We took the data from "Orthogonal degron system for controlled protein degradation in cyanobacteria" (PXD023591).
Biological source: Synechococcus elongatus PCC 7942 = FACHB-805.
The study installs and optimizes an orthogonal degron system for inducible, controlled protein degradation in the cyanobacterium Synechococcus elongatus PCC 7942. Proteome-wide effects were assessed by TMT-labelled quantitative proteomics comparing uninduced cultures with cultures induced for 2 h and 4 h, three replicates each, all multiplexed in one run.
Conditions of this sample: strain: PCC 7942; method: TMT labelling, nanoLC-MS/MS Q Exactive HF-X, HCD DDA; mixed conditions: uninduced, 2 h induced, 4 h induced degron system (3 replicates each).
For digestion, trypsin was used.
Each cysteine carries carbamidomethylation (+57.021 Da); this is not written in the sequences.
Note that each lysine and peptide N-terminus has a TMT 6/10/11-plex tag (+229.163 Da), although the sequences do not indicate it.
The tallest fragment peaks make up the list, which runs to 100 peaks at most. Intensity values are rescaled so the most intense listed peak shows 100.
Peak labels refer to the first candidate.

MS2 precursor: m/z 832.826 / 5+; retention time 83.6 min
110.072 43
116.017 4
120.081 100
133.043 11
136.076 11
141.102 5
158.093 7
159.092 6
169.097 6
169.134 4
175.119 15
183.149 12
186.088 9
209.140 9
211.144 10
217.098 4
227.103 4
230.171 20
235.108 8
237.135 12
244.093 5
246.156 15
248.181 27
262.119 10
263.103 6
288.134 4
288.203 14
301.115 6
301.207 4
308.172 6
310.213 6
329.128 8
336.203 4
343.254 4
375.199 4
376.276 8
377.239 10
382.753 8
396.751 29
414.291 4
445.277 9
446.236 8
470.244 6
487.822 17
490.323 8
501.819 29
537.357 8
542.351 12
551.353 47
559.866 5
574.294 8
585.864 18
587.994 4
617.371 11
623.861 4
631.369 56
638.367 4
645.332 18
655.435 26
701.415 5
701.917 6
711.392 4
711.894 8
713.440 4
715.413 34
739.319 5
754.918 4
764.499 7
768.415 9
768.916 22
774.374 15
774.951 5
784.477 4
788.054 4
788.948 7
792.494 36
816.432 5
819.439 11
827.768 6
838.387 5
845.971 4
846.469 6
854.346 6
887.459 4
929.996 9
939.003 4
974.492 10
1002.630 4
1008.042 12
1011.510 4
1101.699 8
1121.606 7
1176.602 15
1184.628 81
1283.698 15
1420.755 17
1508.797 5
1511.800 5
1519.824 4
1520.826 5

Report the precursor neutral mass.
Taking the proton mass 1.00728 off the m/z and then multiplying by 5 gives 4159.094 Da.

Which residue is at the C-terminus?
R, arginine.

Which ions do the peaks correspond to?
y1 +R (175.12); y2 +A (246.16); y3 +E (375.20); y4 +A (446.24); y5 +Q (574.29); y6 +A (645.33); y7 +E (774.37); y8 +I (887.46); y9 +S (974.49); y11 +PL (1184.63); y12 +V (1283.70); y13 +H (1420.76); y14 +V (1519.82); y19(2+) (1011.51); b1 +A (301.21); b2 +I (414.29); b3 +Q (542.35); b4 +L (655.44); b5 +H (792.49); b5(2+) (396.75); b6(2+) +P (445.28); b7 +L (1002.63); b7(2+) (501.82); b8 +V (1101.70); b8(2+) (551.35); b9(2+) +C (631.37); b11(2+) +PA (715.41); b12(2+) +F (788.95); b13(2+) +N (845.97); b15(2+) +AD (939.00); y1-NH3 (158.09); b15-H2O(2+) (930.00); a5 (764.50); int. PA-CO (141.10); int. PA (169.10); int. PL-CO (183.15); int. NA (186.09); int. VH-CO (209.14); int. PL (211.14); int. DF-CO (235.11); int. VH (237.14); int. DQ (244.09); int. FN (262.12); int. DF (263.10); int. NAD (301.12); int. AVH (308.17); int. PLV (310.21); int. CPA (329.13); int. VHV (336.20); int. PLVC (470.24); H immonium (110.07); F immonium (120.08); C(cam) immonium (133.04); tag ion (230.17); b13(2+)+i (846.47); y14+i (1520.83)

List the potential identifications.
#1 AIQLHPLVCPAFNADFDGDQMAVHVPLSIEAQAEAR - very strong

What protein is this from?
DNA-directed RNA polymerase subunit gamma (rpoC1, P42079), residues 452 to 487; number of other genes with the same peptide: 1.

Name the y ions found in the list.
y1, y2, y3, y4, y5, y6, y7, y8, y9, y11, y12, y13, y14 and y19.

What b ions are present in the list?
b1, b2, b3, b4, b5, b6, b7, b8, b9, b11, b12, b13 and b15.

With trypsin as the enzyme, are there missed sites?
Zero.